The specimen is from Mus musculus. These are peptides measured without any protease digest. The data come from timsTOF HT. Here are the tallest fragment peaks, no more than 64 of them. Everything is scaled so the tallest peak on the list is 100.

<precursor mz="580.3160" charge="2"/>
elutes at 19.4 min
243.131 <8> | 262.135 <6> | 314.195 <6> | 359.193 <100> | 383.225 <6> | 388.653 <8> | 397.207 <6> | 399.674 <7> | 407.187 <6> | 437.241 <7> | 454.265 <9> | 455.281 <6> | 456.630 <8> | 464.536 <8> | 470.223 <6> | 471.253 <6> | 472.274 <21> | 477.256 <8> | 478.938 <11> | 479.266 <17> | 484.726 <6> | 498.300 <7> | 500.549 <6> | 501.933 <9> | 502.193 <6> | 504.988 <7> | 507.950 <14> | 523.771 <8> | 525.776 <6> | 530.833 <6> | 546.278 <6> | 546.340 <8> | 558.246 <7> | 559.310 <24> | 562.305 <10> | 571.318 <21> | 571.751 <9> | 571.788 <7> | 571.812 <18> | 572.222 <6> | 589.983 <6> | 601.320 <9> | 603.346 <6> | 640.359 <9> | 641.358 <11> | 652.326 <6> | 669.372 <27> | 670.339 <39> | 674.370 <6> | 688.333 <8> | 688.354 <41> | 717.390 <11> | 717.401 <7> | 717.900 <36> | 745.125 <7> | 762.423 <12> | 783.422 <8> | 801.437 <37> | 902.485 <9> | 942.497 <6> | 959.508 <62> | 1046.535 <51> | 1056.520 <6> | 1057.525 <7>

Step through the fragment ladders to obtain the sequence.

A neutral mass of 1158.617 Da follows from the precursor at m/z 580.3160 with charge 2+.

With water plus a proton (19.018) as the starting point, the y ladder from the C-terminus reads:
y2 262.135: +243.117 = a gap that fits D + K, or G + W, or R + S (order open)
y 559.310: +297.175 = a gap, left open
y 902.485: +343.175 = a gap, left open
y 959.508: +57.023 = G
y 1046.535: +87.027 = S
Beyond the last y ion, up to the whole peptide (MH+): 113.09 = L/I

Stepping through the b ions from the N-terminus, beginning from a proton (1.007):
b 359.193: +358.186 = a gap, left open
b 472.274: +113.081 = L/I
b 601.320: +129.046 = E
b 688.354: +87.034 = S
b 801.437: +113.083 = L/I
Subtracting water and the last b ion from MH+: 340.18 = a gap, left open

Between the cleavages of b 359.193 and y 902.485, by the precursor mass: 101.05 = T
Between the cleavages of b 801.437 and y 262.135, by the precursor mass: 97.06 = P

Reading, N- to C-terminus: LSGTLESLP(243.117 Da) (unresolved stretches are given as masses). Read L as L or I.

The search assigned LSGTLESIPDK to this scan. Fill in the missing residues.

243.117: DK, 243.122 by calculation
Peptide mass: 1158.613 Da (calculated).

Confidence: 0.99
Assigned peaks: 262.135 -> y2; 359.193 -> b4; 454.265 -> b5-H2O; 471.253 -> y9-H2O++; 472.274 -> b5; 523.771 -> y10++; 559.310 -> y5; 571.318 -> p-H2O++; 601.320 -> b6; 670.339 -> b7-H2O; 688.354 -> b7; 783.422 -> b8-H2O; 801.437 -> b8; 902.485 -> y8; 959.508 -> y9; 1046.535 -> y10